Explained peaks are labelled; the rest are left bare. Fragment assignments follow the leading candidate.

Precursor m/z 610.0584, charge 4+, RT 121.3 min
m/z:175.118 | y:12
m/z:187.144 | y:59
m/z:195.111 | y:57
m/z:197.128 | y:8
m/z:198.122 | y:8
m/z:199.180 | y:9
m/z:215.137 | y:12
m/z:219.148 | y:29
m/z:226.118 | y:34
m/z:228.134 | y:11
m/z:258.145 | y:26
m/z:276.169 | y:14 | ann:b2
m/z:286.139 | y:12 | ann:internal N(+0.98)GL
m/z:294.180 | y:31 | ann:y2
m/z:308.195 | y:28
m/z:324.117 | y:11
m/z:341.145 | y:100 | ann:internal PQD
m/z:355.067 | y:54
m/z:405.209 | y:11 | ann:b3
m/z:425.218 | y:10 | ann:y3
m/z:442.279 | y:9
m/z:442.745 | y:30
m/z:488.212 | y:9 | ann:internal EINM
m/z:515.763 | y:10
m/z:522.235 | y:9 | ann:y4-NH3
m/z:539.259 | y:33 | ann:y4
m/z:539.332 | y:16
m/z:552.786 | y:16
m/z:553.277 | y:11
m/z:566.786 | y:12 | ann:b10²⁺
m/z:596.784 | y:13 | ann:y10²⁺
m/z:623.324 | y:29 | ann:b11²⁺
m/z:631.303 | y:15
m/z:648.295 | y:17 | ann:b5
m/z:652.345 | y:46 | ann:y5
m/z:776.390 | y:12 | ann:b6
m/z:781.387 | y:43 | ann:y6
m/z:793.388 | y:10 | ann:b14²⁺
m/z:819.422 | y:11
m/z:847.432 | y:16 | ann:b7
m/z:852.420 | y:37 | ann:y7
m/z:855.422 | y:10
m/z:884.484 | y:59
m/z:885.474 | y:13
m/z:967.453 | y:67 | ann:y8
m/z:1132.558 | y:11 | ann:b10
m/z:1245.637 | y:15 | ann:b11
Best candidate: KFEQDKAN(+0.98)GLIPQDAEINMFK
Probability correct: 95%
Could also be: n/a
PTMs: deamidation on N8
Chemical formula: C108H169N27O35S
Monoisotopic mass: 2436.1995 Da
Error: +2.0 ppm
Intensity explained: 50%
Bonds covered: 14 of 20
Protein's organism: Saccharomyces cerevisiae
Measured neutral mass: 2436.204 Da

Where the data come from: Sample source (organism): Saccharomyces cerevisiae. Sample details: material: whole cell lysate, affinity pulldown eluate; medium: YPD; time: mid-exponential phase. Digestion protease: trypsin. Instrument = Q Exactive.